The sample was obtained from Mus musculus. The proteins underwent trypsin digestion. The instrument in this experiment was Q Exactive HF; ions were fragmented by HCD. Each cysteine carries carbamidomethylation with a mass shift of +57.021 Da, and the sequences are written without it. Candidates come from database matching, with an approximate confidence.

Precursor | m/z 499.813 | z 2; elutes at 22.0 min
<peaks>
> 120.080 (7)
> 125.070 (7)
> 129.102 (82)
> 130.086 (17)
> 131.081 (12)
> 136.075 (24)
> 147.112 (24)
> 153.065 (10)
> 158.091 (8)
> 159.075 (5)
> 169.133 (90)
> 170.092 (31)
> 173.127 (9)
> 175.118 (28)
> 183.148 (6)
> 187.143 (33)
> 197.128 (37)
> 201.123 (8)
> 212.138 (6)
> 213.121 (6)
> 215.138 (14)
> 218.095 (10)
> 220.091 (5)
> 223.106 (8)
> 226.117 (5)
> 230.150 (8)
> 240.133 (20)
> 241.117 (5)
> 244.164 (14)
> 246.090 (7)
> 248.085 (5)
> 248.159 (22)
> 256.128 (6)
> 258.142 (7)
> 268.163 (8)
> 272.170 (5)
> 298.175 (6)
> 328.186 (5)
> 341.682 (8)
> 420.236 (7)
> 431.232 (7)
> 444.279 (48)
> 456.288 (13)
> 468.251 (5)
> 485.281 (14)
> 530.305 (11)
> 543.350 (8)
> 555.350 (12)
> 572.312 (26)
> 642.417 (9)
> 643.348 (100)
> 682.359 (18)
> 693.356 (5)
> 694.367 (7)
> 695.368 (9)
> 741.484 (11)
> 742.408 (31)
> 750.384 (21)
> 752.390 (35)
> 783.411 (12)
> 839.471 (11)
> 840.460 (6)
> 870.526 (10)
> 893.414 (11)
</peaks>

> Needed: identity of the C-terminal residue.
K = lysine.

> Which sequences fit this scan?
1. KEVVVPVTK [99%]

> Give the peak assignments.
129.102 y1-H2O
444.279 y4
147.112 y1
248.159 y2
240.133 b2-H2O
130.086 y1-NH3
555.350 b5
741.484 y7
870.526 y8
642.417 y6
543.350 y5
230.150 a2
258.142 b2
298.175 int. PVT
328.186 int. EVV
241.117 b2-NH3